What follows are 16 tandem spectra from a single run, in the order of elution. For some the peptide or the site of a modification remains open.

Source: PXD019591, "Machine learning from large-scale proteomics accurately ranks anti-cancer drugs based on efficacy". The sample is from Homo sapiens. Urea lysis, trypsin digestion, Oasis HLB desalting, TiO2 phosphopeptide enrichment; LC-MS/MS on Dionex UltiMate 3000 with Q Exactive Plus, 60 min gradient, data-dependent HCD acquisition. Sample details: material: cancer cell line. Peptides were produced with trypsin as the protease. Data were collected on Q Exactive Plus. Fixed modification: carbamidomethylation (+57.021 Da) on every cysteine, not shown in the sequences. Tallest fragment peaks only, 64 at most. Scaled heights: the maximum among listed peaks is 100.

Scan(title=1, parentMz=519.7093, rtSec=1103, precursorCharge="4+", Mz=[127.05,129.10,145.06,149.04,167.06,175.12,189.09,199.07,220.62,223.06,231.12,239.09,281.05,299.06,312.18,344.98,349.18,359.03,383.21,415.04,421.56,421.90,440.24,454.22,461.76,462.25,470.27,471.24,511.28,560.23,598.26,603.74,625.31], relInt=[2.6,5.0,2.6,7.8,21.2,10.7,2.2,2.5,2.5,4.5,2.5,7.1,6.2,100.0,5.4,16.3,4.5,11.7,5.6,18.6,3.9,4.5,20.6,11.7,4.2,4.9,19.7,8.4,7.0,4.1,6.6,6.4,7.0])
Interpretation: GNKHDDGTQS[Phospho]DSENAGAHR (0.40) / GNKHDDGTQSDS[Phospho]ENAGAHR (0.30) / GNKHDDGT[Phospho]QSDSENAGAHR (0.15)
Localization is not certain.
Interpreted peaks, taking the likeliest candidate:
175.12: y1
220.62: y4++
312.18: y2
383.21: y3
440.24: y4
511.28: y5
625.31: y6

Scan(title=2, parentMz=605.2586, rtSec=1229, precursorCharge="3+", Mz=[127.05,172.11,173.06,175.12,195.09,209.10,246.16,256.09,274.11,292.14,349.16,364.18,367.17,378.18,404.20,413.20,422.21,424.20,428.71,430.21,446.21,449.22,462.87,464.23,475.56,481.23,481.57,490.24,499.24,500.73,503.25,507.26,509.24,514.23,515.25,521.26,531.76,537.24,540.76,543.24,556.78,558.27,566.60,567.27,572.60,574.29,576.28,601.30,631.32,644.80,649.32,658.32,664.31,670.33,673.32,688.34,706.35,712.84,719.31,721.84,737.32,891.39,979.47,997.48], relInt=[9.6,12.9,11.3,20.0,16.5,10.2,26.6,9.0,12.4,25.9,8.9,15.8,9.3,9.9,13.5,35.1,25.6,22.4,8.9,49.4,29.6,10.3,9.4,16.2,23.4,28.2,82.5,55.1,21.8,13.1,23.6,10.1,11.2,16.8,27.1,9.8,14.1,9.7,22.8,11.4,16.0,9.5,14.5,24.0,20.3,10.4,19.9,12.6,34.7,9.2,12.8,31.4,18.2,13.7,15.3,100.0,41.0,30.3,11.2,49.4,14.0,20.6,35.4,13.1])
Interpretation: GDTPGHATPGHGGATSS[Phospho]AR (0.55) / GDTPGHATPGHGGATS[Phospho]SAR (0.25) / GDTPGHATPGHGGAT[Phospho]SSAR (0.15)
Localization is not certain.
Interpreted peaks, taking the likeliest candidate:
173.06: b2
175.12: y1
195.09: GH internal
209.10: HA internal
246.16: y2
256.09: b3-H2O
274.11: b3
292.14: PGH internal
349.16: PGHG internal
367.17: GHAT internal
413.20: y9-H3PO4++
464.23: PGHAT internal
490.24: y11-H3PO4++
503.25: y5-H3PO4
514.23: y16+++
540.76: y12-H3PO4++
543.24: b12++
572.60: parent-H3PO4+++
574.29: y6-H3PO4
576.28: y13-H3PO4++
631.32: y7-H3PO4
644.80: y14-H3PO4++
673.32: y15-H3PO4++
688.34: y8-H3PO4
719.31: b8-H2O
721.84: y16-H3PO4++
737.32: b8
891.39: b10
979.47: y11-H3PO4

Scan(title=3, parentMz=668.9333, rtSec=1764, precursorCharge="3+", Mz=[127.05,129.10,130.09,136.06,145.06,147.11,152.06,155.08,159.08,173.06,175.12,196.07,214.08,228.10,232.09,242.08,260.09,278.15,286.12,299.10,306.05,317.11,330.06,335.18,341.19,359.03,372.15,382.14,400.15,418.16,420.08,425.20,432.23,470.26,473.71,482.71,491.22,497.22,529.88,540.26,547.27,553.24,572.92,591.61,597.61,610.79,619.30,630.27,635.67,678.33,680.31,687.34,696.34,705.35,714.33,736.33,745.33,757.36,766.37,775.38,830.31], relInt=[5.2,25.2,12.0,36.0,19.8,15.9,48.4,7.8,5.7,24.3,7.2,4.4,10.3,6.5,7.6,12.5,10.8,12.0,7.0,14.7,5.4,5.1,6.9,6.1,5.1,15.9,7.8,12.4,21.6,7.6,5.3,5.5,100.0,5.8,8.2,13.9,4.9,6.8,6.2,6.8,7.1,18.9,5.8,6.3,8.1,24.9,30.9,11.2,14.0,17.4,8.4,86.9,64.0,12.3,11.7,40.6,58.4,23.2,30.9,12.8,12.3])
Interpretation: DGSGTPSRHS[Phospho]LSGSS[Phospho]PGMK (0.35) / DGSGTPS[Phospho]RHSLSGSS[Phospho]PGMK (0.15) / DGSGTPSRHS[Phospho]LSGS[Phospho]SPGMK (0.10) / DGSGTPSRHS[Phospho]LS[Phospho]GSSPGMK (0.10)
Localization is not certain.
Interpreted peaks, taking the likeliest candidate:
129.10: y1-H2O
130.09: y1-NH3
145.06: a2
147.11: y1
173.06: b2
232.09: a3
242.08: b3-H2O
260.09: b3
278.15: y2
286.12: PGM internal
299.10: b4-H2O
317.11: b4
335.18: y3
341.19: PSR internal
400.15: b5-H2O
418.16: b5
432.23: y4
482.71: b10-H3PO4++
745.33: y14-H3PO4++
830.31: y8

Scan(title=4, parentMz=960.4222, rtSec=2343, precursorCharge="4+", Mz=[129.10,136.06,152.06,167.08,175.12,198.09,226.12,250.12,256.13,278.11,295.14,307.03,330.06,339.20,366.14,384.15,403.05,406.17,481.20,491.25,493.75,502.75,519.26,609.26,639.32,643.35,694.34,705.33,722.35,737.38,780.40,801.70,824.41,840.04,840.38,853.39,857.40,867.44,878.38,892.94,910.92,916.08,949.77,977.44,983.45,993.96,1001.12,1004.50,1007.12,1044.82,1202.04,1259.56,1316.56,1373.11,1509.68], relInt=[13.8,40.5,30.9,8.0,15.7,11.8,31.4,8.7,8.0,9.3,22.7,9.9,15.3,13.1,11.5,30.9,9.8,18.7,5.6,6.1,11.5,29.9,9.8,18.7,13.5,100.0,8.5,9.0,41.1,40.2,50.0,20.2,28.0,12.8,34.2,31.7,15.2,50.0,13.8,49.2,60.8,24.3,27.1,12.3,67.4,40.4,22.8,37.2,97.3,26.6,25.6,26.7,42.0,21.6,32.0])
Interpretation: ADQS[Phospho]PQIATTLDDCQQSDHSSPVSSVHSHPGQSVR (0.99)
Interpreted peaks:
175.12: y1
226.12: PQ internal
339.20: PQI internal
384.15: b4-H3PO4
481.20: b5-H3PO4
493.75: y9-H2O++
502.75: y9++
609.26: b6-H3PO4
639.32: y12++
643.35: y6
722.35: b7-H3PO4
737.38: y14++
780.40: y7
801.70: y22+++
824.41: y16++
840.04: y23+++
867.44: y8
878.38: y24+++
892.94: y17++
916.08: y25+++
949.77: y26+++
983.45: y27+++
993.96: y19++
1004.50: y9
1007.12: y28+++
1044.82: y29+++
1202.04: y22++
1259.56: y23++

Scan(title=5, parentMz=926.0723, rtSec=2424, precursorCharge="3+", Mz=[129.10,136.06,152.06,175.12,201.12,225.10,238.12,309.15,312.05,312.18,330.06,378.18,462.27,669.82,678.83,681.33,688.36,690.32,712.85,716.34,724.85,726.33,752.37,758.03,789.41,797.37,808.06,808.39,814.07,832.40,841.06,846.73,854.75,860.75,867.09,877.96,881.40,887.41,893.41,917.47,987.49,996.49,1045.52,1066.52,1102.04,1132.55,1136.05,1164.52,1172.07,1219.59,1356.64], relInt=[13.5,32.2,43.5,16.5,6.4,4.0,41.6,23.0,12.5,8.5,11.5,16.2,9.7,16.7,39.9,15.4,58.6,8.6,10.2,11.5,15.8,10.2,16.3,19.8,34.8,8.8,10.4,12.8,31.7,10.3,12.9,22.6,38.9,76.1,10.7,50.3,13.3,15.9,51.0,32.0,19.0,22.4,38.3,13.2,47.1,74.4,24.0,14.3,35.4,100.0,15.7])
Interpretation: S[Phospho]APAS[Phospho]PNHAGVLSAHSSGAQTPESLSR (0.98)
Interpreted peaks:
175.12: y1
201.12: LS internal
225.10: HS internal
238.12: b3-H3PO4
309.15: b4-H3PO4
462.27: y4
669.82: y13-H2O++
678.83: y13++
688.36: y6
789.41: y7
846.73: y25+++
893.41: parent-H3PO4+++
917.47: y8
987.49: y20-H2O++
996.49: y20++
1045.52: y10
1102.04: y22++
1132.55: y11
1164.52: b12-H3PO4
1172.07: y24-H3PO4++
1219.59: y12
1356.64: y13

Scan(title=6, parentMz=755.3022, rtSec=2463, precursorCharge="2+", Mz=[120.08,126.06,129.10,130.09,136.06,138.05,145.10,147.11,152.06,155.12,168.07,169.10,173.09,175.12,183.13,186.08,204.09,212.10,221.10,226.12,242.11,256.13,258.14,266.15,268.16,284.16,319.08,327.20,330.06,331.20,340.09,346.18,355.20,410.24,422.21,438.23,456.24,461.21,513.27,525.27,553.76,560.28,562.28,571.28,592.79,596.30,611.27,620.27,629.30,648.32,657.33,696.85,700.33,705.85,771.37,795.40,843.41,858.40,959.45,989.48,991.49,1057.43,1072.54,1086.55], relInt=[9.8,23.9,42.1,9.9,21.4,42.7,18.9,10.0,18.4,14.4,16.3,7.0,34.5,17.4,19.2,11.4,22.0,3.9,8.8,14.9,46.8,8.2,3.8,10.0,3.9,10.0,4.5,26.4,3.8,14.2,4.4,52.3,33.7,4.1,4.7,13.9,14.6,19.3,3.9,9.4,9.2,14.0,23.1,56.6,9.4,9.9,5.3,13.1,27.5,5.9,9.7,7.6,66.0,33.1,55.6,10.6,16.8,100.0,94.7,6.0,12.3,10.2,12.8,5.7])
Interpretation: TAS[Phospho]LTSAAS[Phospho]VDGNR (0.85) / T[Phospho]ASLTSAAS[Phospho]VDGNR (0.15)
Localization is not certain.
Interpreted peaks, taking the likeliest candidate:
145.10: a2
175.12: y1
242.11: b3-H3PO4
340.09: b3
346.18: y3
355.20: b4-H3PO4
456.24: b5-H3PO4
461.21: y4
560.28: y5
620.27: y12-H3PO4++
629.30: y6-H3PO4
700.33: y7-H3PO4
771.37: y8-H3PO4
858.40: y9-H3PO4
959.45: y10-H3PO4
1057.43: y10
1072.54: y11-H3PO4

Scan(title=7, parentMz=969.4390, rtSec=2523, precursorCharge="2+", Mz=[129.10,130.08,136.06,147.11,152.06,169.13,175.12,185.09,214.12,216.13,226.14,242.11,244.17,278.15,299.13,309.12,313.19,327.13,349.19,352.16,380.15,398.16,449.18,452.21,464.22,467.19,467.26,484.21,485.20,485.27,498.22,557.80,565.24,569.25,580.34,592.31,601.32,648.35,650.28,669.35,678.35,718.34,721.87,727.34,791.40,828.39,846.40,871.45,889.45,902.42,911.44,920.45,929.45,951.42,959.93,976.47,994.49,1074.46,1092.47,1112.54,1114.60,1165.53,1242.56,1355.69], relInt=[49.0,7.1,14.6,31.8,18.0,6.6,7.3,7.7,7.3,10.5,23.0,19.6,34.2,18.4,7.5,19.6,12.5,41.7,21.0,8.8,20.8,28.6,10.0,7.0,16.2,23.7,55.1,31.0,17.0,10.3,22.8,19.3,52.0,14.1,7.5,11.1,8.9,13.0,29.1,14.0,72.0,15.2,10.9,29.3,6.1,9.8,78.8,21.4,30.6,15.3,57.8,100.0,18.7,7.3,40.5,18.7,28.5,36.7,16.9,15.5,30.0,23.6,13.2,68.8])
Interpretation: EERSPQT[Phospho]LAPVGEDAMK (0.85) / EERS[Phospho]PQTLAPVGEDAMK (0.15)
Localization is not certain.
Interpreted peaks, taking the likeliest candidate:
129.10: y1-H2O
147.11: y1
278.15: y2
349.19: y3
398.16: b3-NH3
464.22: y4
484.21: b4-H2O
485.20: b4-NH3
498.22: PVGED internal
569.25: PVGEDA internal
650.28: y6
727.34: b6
791.40: y15-H3PO4++
828.39: y8-H2O
846.40: y8
920.45: parent-H3PO4++
994.49: b9-H3PO4
1074.46: b9-H2O
1092.47: b9

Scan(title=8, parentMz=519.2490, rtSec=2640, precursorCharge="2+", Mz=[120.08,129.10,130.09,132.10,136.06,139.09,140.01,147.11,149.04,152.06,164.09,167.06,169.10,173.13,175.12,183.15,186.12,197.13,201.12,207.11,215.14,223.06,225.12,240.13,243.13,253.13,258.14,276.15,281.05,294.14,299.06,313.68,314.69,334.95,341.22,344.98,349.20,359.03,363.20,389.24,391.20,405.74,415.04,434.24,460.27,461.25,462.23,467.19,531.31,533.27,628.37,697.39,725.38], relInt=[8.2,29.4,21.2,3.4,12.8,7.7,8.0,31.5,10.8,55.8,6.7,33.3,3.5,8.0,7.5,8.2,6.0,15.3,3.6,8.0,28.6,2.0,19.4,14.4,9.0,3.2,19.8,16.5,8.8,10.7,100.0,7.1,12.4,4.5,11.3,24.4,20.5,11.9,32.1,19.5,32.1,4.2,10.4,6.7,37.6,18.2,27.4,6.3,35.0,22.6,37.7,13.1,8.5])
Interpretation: ELS[Phospho]PAALEK (0.99)
Interpreted peaks:
129.10: y1-H2O
130.09: y1-NH3
147.11: y1
215.14: a2
225.12: b2-H2O
240.13: PAA internal
243.13: b2
258.14: y2-H2O
276.15: y2
314.69: y6++
349.20: y7-H3PO4++
389.24: y3
405.74: y8-H3PO4++
460.27: y4
531.31: y5
628.37: y6
697.39: y7-H3PO4

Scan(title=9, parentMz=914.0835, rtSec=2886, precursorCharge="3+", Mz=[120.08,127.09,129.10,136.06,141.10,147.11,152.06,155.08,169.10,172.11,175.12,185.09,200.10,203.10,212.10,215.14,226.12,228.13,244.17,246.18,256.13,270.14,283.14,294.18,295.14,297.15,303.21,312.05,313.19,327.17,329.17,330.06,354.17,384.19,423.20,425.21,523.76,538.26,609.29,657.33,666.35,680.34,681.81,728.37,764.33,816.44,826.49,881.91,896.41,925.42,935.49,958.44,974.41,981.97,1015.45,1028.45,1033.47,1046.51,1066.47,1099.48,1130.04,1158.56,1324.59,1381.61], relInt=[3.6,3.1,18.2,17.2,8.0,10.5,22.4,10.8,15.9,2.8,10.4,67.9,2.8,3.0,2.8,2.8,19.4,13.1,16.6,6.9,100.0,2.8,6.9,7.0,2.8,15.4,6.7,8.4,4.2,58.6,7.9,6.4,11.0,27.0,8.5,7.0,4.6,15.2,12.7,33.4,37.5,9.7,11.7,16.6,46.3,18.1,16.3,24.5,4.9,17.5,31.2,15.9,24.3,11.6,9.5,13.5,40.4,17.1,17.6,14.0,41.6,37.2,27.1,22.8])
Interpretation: [Acetyl]-AAAAGPGAALSPRPCDSDPATPGAQS[Phospho]PK (0.99)
Interpreted peaks:
127.09: GP-CO internal
129.10: y1-H2O
141.10: PA-CO internal
147.11: y1
155.08: GP internal
169.10: PA internal
172.11: AQ-CO internal
185.09: b2
200.10: AQ internal
212.10: GPG internal
226.12: AGP internal
228.13: a3
244.17: y2
256.13: b3
270.14: PAT internal
283.14: AGPG internal
297.15: AAGP internal
313.19: y3-H3PO4
327.17: b4
354.17: PGAQ internal
384.19: b5
538.26: b7
609.29: b8
666.35: y7-H3PO4
680.34: b9
764.33: y7
881.91: y17-H3PO4++
925.42: y18-H3PO4++
935.49: y10-H3PO4
974.41: y18++
981.97: y19-H3PO4++
1015.45: y10-H2O
1033.47: y10
1066.47: y20++
1130.04: y23-H3PO4++
1158.56: y24-H3PO4++

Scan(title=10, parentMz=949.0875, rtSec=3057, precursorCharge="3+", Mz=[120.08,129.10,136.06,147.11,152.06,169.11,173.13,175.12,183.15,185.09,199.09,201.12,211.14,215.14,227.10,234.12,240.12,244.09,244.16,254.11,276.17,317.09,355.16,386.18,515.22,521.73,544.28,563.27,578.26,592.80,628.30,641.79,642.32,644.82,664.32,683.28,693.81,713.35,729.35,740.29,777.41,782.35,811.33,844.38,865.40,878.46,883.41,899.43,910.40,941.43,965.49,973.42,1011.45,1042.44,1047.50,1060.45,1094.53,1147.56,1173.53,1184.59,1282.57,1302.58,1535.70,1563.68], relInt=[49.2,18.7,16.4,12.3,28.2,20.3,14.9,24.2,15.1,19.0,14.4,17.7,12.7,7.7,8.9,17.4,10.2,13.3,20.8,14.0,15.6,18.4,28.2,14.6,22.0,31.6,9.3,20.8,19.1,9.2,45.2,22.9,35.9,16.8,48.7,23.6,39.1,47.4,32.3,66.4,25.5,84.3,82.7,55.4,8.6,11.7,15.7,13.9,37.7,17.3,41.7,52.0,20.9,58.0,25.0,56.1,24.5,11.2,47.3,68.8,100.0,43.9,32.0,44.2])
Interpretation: RNDEITDESLENFPSSTVAGGSQS[Phospho]PK (0.90) / RNDEITDESLENFPSSTVAGGS[Phospho]QSPK (0.10)
Localization is not certain.
Interpreted peaks, taking the likeliest candidate:
120.08: immonium F
129.10: y1-H2O
147.11: y1
173.13: SL-CO internal
185.09: PS internal
201.12: SL internal
215.14: IT internal
244.09: EN internal
244.16: y2
386.18: b3
515.22: b4
521.73: b9-H2O++
578.26: b10-H2O++
592.80: y13-H3PO4++
628.30: b5
641.79: y13++
642.32: y7-H3PO4
683.28: y6
713.35: y8-H3PO4
729.35: b6
740.29: y7
782.35: b13++
811.33: y8
844.38: b7
910.40: y9
973.42: b8
1011.45: y10
1042.44: b9-H2O
1060.45: b9
1173.53: b10
1184.59: y13-H3PO4
1282.57: y13
1302.58: b11
1535.70: a13
1563.68: b13

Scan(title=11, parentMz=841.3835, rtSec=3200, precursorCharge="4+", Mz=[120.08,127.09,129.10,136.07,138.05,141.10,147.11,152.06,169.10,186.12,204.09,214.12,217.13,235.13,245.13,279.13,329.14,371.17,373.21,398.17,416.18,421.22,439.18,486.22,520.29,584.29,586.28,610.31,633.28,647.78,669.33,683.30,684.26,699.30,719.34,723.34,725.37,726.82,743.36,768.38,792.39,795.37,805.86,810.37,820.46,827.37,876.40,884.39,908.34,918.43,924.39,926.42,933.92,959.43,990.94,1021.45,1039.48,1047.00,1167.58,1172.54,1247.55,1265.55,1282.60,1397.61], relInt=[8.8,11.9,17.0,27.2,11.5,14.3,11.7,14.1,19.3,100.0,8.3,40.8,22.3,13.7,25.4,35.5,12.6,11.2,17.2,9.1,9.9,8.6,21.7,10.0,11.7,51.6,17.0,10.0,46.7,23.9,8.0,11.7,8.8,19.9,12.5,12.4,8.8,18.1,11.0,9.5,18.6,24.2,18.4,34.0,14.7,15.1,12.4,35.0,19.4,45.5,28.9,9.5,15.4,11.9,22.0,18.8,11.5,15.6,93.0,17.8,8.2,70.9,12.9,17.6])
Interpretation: NVDSLSAPHNHPPEDPFGSVPFISHSGS[Phospho]PEK (0.75) / NVDSLSAPHNHPPEDPFGSVPFISHS[Phospho]GSPEK (0.10)
Localization is not certain.
Interpreted peaks, taking the likeliest candidate:
120.08: immonium F
129.10: y1-H2O
141.10: AP-CO internal
147.11: y1
169.10: AP internal
186.12: a2
214.12: b2
217.13: PF-CO internal
245.13: PF internal
329.14: b3
373.21: y3
398.17: b4-H2O
416.18: b4
439.18: PPED internal
486.22: PHNH internal
584.29: y11-H3PO4++
586.28: y6-H3PO4
633.28: y11++
669.33: b7-H2O
683.30: PPEDPF internal
684.26: y6
723.34: y7-H3PO4
805.86: b15++
810.37: y8-H3PO4
908.34: y8
990.94: b19-H2O++
1047.00: y20-H3PO4++
1167.58: y11-H3PO4
1172.54: b11
1247.55: y11-H2O
1265.55: y11

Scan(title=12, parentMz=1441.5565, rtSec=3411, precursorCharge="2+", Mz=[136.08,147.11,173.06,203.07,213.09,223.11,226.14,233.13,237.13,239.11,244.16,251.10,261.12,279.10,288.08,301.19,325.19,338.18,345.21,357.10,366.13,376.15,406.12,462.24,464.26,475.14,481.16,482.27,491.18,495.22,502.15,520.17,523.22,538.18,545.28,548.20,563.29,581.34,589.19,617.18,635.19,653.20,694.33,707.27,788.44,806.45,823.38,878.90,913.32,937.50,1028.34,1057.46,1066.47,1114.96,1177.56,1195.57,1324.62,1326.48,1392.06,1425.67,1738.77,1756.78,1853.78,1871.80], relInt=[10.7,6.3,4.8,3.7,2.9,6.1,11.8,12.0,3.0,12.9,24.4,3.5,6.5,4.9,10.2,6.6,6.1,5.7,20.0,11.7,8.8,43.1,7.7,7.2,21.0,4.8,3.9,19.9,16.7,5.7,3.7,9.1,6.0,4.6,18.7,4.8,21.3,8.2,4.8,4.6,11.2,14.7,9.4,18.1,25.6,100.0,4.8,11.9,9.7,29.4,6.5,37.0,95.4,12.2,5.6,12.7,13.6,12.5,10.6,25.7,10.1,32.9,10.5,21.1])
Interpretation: DGDSYDPYDFS[Phospho]DTEEEMPQVHTPK (0.99)
Interpreted peaks:
136.08: immonium Y
147.11: y1
173.06: b2
203.07: DS internal
213.09: DP internal
223.11: SY-CO internal
233.13: PY-CO internal
237.13: VH internal
239.11: HT internal
244.16: y2
251.10: SY internal
261.12: PY internal
279.10: YD internal
288.08: b3
325.19: PQV internal
338.18: VHT internal
345.21: y3
357.10: b4-H2O
366.13: DSY internal
376.15: YDP internal
462.24: PQVH internal
464.26: y4-H2O
481.16: DSYD internal
482.27: y4
491.18: DPYD internal
520.17: b5-H2O
523.22: PYDF internal
538.18: b5
563.29: PQVHT internal
581.34: y5
635.19: b6-H2O
653.20: b6
788.44: y7-H2O
806.45: y7
878.90: y15-H3PO4++
913.32: b8
1028.34: b9
1066.47: y18-H3PO4++
1177.56: y10-H2O
1195.57: y10
1324.62: y11
1425.67: y12
1756.78: y15-H3PO4
1871.80: y16-H3PO4

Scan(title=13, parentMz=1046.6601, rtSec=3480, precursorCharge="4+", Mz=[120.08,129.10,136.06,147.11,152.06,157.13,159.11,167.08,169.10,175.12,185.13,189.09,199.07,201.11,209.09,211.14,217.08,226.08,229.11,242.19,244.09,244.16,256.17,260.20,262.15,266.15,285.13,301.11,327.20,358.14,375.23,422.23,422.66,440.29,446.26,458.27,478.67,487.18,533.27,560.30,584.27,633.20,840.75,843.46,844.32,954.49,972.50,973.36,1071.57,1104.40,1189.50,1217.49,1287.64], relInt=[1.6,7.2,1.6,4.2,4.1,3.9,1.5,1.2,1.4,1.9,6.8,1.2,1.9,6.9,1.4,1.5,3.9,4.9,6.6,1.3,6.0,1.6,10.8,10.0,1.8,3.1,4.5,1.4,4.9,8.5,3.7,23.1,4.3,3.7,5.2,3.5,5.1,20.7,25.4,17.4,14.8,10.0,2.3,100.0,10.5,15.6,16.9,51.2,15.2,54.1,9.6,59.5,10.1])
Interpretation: HFSEDNNEMIPMECDS[Phospho]FCSDQNESEVEPSVNADLK (0.45) / HFSEDNNEMIPMECDSFCS[Phospho]DQNESEVEPSVNADLK (0.40)
Localization is not certain.
Interpreted peaks, taking the likeliest candidate:
120.08: immonium F
129.10: y1-H2O
147.11: y1
189.09: SE-CO internal
199.07: SE-H2O internal
211.14: IP internal
217.08: SE internal
226.08: NE-H2O internal
242.19: y2-H2O
244.09: NE internal
260.20: y2
285.13: b2
301.11: NAD internal
358.14: PME internal
375.23: y3
422.23: y8++
422.66: b7++
446.26: y4
478.67: b8-NH3++
487.18: b8++
560.30: y5
584.27: PSVNAD internal
633.20: PMECD internal
843.46: y8
844.32: b7
954.49: y9-H2O
972.50: y9
973.36: b8
1071.57: y10
1104.40: b9
1189.50: a10
1217.49: b10
1287.64: y12

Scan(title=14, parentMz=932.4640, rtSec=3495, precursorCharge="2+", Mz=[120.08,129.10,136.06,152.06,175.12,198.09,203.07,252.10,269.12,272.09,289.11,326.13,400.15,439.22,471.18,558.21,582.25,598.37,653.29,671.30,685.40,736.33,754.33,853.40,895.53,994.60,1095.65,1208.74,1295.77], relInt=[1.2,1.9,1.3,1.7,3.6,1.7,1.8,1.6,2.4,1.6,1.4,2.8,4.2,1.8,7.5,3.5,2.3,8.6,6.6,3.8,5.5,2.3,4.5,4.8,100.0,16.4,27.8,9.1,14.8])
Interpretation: SDS[Phospho]QASLTVPLSPQVVR (0.95) / S[Phospho]DSQASLTVPLSPQVVR (0.05)
Localization is not certain.
Interpreted peaks, taking the likeliest candidate:
175.12: y1
203.07: b2
272.09: b3-H3PO4
400.15: b4-H3PO4
471.18: b5-H3PO4
558.21: b6-H3PO4
598.37: y5
671.30: b7-H3PO4
685.40: y6
895.53: y8
994.60: y9
1095.65: y10
1208.74: y11
1295.77: y12

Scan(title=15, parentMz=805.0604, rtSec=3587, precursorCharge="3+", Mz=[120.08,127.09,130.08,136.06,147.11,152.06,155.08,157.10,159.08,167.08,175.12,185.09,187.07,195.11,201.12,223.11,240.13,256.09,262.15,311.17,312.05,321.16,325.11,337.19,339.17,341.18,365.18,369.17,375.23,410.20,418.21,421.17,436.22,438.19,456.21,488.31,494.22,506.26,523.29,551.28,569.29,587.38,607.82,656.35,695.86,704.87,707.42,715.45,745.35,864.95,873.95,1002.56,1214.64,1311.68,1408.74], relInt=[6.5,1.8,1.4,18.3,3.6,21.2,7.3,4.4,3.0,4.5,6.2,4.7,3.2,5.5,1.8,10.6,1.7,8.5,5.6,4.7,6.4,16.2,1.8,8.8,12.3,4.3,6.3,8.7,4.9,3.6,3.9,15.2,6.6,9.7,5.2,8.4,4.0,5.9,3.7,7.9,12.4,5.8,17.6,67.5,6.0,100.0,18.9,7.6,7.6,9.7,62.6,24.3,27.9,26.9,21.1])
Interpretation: GES[Phospho]LSLPGPSPPPDGTEQVIISR (0.60) / GESLS[Phospho]LPGPSPPPDGTEQVIISR (0.35)
Localization is not certain.
Interpreted peaks, taking the likeliest candidate:
127.09: PG-CO internal
155.08: PG internal
157.10: PS-CO internal
167.08: PS-H2O internal
175.12: y1
185.09: PS internal
187.07: b2
195.11: PP internal
201.12: LS internal
256.09: b3-H3PO4
262.15: y2
339.17: PGPS internal
369.17: b4-H3PO4
375.23: y3
436.22: PGPSP internal
456.21: b5-H3PO4
488.31: y4
569.29: b6-H3PO4
587.38: y5
607.82: y11++
656.35: y12++
695.86: y13-H2O++
704.87: y13++
715.45: y6
864.95: y17-H2O++
873.95: y17++
1002.56: y9
1214.64: y11
1311.68: y12
1408.74: y13

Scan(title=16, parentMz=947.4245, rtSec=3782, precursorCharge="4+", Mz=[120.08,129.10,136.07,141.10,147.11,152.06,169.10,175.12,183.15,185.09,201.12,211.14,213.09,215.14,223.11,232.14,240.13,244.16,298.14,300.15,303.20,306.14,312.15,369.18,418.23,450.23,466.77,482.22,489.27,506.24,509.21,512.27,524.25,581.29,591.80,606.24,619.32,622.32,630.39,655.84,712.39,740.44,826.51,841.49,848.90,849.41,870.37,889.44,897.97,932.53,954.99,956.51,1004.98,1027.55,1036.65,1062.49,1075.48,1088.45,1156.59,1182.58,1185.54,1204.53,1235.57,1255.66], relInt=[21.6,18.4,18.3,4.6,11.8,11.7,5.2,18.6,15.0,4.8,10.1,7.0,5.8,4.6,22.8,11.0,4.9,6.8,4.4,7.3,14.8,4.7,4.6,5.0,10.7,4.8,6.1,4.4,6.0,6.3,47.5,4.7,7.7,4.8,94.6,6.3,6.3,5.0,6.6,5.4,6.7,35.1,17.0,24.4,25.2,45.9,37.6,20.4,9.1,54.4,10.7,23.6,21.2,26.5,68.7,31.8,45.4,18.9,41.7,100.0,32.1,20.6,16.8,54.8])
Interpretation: HNLFEDNM[Oxidation]ALPS[Phospho]ESVSS[Phospho]LTDLKPPTGSNQASPAR (0.20) / HNLFEDNM[Oxidation]ALPS[Phospho]ESVS[Phospho]SLTDLKPPTGSNQASPAR (0.20) / HNLFEDNM[Oxidation]ALPSES[Phospho]VSS[Phospho]LTDLKPPTGSNQASPAR (0.15) / HNLFEDNM[Oxidation]ALPSES[Phospho]VS[Phospho]SLTDLKPPTGSNQASPAR (0.15)
Localization is not certain.
Interpreted peaks, taking the likeliest candidate:
120.08: immonium F
175.12: y1
312.15: b5-H2O++
509.21: b8++
512.27: b4
591.80: y12++
655.84: y13++
712.39: y14++
870.37: b7
954.99: y19-H3PO4++
1088.45: b9
1182.58: y12